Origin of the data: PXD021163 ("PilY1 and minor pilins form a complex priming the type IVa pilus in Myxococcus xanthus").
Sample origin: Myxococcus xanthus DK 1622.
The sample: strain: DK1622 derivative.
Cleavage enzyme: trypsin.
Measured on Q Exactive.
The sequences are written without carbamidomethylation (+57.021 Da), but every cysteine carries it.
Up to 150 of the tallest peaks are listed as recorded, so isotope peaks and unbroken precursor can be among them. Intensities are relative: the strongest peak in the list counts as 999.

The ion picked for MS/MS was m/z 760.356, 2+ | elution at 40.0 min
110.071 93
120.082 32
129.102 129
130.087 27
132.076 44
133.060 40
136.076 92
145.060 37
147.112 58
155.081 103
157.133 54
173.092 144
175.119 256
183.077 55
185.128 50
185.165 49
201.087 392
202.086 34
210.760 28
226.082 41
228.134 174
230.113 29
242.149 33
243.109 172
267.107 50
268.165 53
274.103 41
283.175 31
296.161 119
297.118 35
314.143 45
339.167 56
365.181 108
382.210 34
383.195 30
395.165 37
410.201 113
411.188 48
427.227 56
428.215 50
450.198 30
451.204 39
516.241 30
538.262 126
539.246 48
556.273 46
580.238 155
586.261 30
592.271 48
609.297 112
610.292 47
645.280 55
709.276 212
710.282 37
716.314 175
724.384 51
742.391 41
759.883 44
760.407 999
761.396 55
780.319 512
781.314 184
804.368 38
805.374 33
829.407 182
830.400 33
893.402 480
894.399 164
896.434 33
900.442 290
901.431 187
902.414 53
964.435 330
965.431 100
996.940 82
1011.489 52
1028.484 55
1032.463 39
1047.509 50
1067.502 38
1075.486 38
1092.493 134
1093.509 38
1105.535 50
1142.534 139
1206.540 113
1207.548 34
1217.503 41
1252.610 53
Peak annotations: 175.12 is y1, 580.24 is y4, 709.28 is y5, 780.32 is y6, 893.40 is y7, 964.44 is y8, 1092.49 is y9, 1206.54 is y10, 201.09 is b2, 428.22 is b4, 556.27 is b5, 516.24 is y4-CH4SO, 645.28 is y5-CH4SO, 829.41 is y7-CH4SO, 900.44 is y8-CH4SO, 1075.49 is y9-NH3, 183.08 is b2-H2O, 296.16 is b3-H2O, 410.20 is b4-H2O, 411.19 is b4-NH3, 538.26 is b5-H2O, 539.25 is b5-NH3, 609.30 is b6-H2O, 610.29 is b6-NH3, 173.09 is a2, 157.13 is int. AL-CO, 185.13 is int. AL, 228.13 is int. LN, 243.11 is int. NQ, 427.23 is int. ALNQ, 710.28 is y5 isotope, 894.40 is y7 isotope, 965.43 is y8 isotope, 1207.55 is y10 isotope
Leading candidate: EALNQALAEEM(+15.99)ER
Estimated confidence: secure, 99%
Mods: oxidation on M11; Explained intensity: 55%; Bond coverage: 9 of 12; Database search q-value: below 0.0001; Protein's organism: Myxococcus xanthus; Precursor neutral mass: 1518.697 Da